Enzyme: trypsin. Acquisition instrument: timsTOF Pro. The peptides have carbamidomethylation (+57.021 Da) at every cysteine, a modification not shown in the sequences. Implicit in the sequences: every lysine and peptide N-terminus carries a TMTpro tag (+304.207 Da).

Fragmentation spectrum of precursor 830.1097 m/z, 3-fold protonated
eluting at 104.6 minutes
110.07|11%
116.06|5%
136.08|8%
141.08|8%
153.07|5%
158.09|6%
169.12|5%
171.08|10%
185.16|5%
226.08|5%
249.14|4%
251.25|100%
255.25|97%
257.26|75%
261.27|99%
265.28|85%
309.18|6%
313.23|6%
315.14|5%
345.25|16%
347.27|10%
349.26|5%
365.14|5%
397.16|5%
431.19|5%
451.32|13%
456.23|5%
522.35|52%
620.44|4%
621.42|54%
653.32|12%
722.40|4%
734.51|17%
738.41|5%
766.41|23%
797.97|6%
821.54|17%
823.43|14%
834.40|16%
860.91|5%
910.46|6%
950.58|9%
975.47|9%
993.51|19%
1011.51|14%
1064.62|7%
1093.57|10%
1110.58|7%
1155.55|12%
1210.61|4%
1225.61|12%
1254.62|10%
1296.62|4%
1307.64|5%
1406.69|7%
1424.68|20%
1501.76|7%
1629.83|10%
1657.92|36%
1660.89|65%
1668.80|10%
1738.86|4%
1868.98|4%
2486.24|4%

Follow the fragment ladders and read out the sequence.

The neutral mass of the precursor (m/z 830.1097, 3+) is 2487.307 Da.

y ions in order from the C-terminus, measured from water plus a proton (19.018):
y1 451.32: +432.30 = K(+304.21)
y2 522.35: +71.03 = A
y3 621.42: +99.07 = V
y4 734.51: +113.09 = L/I
y5 821.54: +87.03 = S
y6 950.58: +129.04 = E
y7 1064.62: +114.04 = N
Whole peptide (MH+) minus the last y ion: 1423.69 = a gap, not read here

b fragments, read from the N-terminus, starting with one proton (1.007):
b(n) 653.32: +652.31 = a gap, not read here
b(n) 766.41: +113.09 = L/I
b(n) 823.43: +57.02 = G
b(n) 910.46: +87.03 = S
b(n) 1011.51: +101.05 = T
b(n) 1110.58: +99.07 = V
b(n) 1225.61: +115.03 = D

Between the cleavages of b 1225.61 and y 1064.62, by the precursor mass: 199.09 = tentatively A + Q, order unknown

Reading, N- to C-terminus: {652.31}LGSTVD{199.09}NESLVAK (unresolved stretches are given as masses). L stands for leucine or isoleucine, which have the same mass.

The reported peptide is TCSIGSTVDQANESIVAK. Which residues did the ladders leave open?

652.31: [TMTpro]-TC[Carbamidomethyl]S, 652.318 by calculation
199.09: QA, 199.096 by calculation
Whole peptide: calculated 2487.314 Da, measured 2487.307.

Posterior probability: 99%
Peak assignments:
451.32	y1+ +K
522.35	y2+ +A
621.42	y3+ +V
734.51	y4+ +I
821.54	y5+ +S
950.58	y6+ +E
1064.62	y7+ +N
653.32	b3+ +TCS
766.41	b4+ +I
823.43	b5+ +G
910.46	b6+ +S
1011.51	b7+ +T
1110.58	b8+ +V
1225.61	b9+ +D
1424.68	b11+ +QA
993.51	b7-H2O+
1406.69	b11-H2O+
738.41	a4+